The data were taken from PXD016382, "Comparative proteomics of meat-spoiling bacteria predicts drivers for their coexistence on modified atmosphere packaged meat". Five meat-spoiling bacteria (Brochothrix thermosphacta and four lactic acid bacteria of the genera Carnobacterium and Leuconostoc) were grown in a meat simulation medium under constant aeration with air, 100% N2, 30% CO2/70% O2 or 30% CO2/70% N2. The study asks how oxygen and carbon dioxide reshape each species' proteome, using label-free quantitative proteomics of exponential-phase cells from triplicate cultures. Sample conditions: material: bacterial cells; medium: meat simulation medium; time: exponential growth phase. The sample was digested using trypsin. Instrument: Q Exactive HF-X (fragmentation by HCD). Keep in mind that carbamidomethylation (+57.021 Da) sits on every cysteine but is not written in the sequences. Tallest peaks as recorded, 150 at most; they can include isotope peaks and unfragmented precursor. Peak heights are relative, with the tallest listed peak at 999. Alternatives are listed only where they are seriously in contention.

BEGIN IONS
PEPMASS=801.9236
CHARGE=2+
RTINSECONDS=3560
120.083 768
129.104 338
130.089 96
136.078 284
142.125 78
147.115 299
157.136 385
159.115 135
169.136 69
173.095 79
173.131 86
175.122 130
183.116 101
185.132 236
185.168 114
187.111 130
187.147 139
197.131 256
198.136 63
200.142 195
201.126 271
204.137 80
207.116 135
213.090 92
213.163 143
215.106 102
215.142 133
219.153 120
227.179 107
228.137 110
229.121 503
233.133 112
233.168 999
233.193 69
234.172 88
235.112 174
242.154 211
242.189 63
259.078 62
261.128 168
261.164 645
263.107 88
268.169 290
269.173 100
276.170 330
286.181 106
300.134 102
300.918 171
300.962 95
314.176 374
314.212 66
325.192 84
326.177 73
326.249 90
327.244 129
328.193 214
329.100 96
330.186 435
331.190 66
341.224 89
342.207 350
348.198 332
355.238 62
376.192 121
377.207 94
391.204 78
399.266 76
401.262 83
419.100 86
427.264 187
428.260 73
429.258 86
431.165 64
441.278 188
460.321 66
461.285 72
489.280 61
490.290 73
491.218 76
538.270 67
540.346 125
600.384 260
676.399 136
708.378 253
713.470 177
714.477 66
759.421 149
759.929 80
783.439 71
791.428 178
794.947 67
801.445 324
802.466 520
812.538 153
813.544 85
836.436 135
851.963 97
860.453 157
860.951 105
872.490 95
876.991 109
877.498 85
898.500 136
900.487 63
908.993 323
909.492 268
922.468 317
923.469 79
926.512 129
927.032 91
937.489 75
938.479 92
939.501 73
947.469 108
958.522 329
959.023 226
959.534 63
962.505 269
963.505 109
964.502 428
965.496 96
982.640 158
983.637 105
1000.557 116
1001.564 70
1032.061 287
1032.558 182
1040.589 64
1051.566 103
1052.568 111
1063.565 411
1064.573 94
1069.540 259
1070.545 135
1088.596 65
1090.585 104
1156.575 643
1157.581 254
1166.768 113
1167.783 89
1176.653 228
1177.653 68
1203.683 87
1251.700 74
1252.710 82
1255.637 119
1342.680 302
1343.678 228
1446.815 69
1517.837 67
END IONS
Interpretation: LFSVSFMDSETLVK
Reliability: 99%
Modifications: none | Elemental formula: C73H115N15O23S | Calculated mass: 1601.8011 Da | Error: +19.7 ppm | Explained intensity: 28% | Cleavages seen: 9 of 13 | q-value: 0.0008 | Measured neutral mass: 1601.833 Da
Peak labels:
147.115	y1
460.321	y4
676.399	y6
791.428	y7
922.468	y8
1069.540	y9
1156.575	y10
1255.637	y11
1342.680	y12
261.164	b2
348.198	b3
129.104	y1-H2O
130.089	y1-NH3
330.186	b3-H2O
429.258	b4-H2O
233.168	a2
314.212	internal TLV
120.083	immonium F
234.172	a2 13C
331.190	b3-H2O 13C
923.469	y8 13C
1070.545	y9 13C
1157.581	y10 13C
1343.678	y12 13C
Another precursor seems to contribute: VDVLLVQQGLFDTR, charge 2, m/z 801.96; its peaks: y1 175.122, b2 215.106, y2 276.170, b3 314.176, b4 427.264, y4 538.270, b5 540.346, y6 708.378, y7 836.436, y8 964.502, y9 1063.565, y10 1176.653